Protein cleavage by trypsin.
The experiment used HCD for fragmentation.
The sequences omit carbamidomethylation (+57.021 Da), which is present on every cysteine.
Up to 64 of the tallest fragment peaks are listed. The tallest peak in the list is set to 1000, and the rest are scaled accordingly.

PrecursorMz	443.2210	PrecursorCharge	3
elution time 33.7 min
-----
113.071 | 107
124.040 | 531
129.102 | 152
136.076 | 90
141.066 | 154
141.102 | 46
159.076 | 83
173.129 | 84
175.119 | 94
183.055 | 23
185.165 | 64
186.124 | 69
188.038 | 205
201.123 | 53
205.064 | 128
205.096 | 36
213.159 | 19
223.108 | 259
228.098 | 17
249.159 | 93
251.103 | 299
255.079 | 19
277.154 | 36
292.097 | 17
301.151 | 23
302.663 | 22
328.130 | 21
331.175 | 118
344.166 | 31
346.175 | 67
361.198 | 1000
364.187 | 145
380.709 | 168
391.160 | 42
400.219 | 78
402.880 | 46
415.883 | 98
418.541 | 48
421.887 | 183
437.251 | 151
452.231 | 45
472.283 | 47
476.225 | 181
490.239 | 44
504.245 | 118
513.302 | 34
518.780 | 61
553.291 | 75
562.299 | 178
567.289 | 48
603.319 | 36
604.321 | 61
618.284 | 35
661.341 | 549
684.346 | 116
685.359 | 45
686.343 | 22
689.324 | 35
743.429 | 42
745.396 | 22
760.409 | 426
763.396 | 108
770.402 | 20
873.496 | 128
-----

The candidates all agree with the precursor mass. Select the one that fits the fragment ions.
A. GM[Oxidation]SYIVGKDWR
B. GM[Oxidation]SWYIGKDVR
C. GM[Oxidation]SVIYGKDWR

Candidate A.

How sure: high, 99%
Fragment matches: 136.08 = immonium Y; 141.07 = b2-64; 175.12 = y1; 185.17 = int. IV-28; 186.12 = int. GK; 205.06 = b2; 213.16 = int. IV; 223.11 = int. SY-28; 228.10 = b3-64; 249.16 = int. YI-28; 251.10 = int. SY; 277.15 = int. YI; 292.10 = b3; 301.15 = int. GKD; 302.66 = y4^2+; 331.18 = y5^2+; 346.18 = int. SYI-18; 361.20 = y2; 364.19 = int. SYI; 380.71 = y6^2+; 391.16 = b4-64; 400.22 = int. VGKD; 421.89 = p-64^3+; 437.25 = y7^2+; 476.23 = y3; 504.25 = b5-64; 518.78 = y8^2+; 553.29 = y9-18^2+; 562.30 = y9^2+; 604.32 = y4; 661.34 = y5; 760.41 = y6; 873.50 = y7